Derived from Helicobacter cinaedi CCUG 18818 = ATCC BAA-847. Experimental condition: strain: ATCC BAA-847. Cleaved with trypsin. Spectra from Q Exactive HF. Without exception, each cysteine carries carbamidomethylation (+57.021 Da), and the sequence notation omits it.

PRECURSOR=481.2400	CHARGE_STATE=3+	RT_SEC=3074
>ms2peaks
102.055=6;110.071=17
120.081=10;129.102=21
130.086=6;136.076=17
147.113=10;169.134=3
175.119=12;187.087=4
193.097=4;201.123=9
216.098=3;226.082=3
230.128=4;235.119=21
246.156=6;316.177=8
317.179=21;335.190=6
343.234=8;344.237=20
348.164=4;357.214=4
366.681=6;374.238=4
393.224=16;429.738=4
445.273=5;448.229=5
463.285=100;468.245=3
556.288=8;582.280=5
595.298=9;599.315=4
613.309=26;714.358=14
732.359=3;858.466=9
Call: KDLQNETGYFAR [99%]
PTMs: none | Formula: C63H96N18O21 | Bonds covered: 8 of 11 | Precursor neutral mass: 1440.698 Da | Order taken from the database: K1-L3, Q4-N5
Ion assignments:
- y5, 613.309
- immonium Y, 136.076
- y3, 393.224
- y6, 714.358
- y1, 175.119
- immonium F, 120.081
- y4, 556.288
- immonium E, 102.055
- y2, 246.156
- b5, 599.315
- b3, 357.214
- b4-NH3, 468.245